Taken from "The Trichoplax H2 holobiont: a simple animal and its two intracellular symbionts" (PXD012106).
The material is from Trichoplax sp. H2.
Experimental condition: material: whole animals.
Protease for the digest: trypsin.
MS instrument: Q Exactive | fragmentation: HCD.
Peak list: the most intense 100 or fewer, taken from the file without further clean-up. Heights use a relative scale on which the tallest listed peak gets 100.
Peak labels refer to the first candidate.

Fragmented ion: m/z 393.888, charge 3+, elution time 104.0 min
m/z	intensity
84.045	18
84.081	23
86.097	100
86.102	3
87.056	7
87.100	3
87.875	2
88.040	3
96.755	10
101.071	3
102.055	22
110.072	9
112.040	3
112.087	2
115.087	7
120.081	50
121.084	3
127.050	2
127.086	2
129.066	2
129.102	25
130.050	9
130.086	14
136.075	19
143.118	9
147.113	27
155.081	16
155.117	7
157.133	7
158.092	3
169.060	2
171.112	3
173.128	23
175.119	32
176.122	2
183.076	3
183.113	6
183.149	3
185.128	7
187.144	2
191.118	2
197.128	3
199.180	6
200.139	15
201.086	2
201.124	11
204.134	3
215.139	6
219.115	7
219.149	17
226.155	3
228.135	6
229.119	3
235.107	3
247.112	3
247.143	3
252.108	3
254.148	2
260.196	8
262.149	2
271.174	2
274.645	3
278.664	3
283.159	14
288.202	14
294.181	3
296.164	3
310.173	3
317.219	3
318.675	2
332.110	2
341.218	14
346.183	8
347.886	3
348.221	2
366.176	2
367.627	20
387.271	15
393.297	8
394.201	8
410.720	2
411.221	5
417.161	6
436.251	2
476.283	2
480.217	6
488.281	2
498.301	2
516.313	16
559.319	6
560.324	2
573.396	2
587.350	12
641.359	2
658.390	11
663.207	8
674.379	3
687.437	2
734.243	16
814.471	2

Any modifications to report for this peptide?
No, nothing to report.

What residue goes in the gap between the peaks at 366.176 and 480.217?
The difference is 114.041, which corresponds to asparagine (N), residue mass 114.043.

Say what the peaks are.
175.119	y1 +R
288.202	y2 +L
387.271	y3 +V
516.313	y4 +E
587.350	y5 +A
294.181	y5^2
814.471	y7 +NL
229.119	b2 +VE
366.176	b3 +H
480.217	b4 +N
158.092	y1-NH3
271.174	y2-NH3
498.301	y4-H2O
201.124	a2
84.045	E-H2O immonium
86.097	L/I immonium
87.056	N immonium
102.055	E immonium
110.072	H immonium
112.087	R-NH3 immonium
87.100	L/I immonium+i
176.122	y1+i

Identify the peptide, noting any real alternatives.
VEHNLAEVLR - near certain

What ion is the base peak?
That's L/I immonium at m/z 86.097, in other words the immonium ion of leucine or isoleucine.

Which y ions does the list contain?
y1, y2, y3, y4, y5 and y7.

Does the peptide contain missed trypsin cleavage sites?
Count: 0.

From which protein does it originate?
Very long-chain specific acyl-CoA dehydrogenase, mitochondrial (TRIADDRAFT_31810, B3S9V6, Trichoplax adhaerens), residues 564 to 573.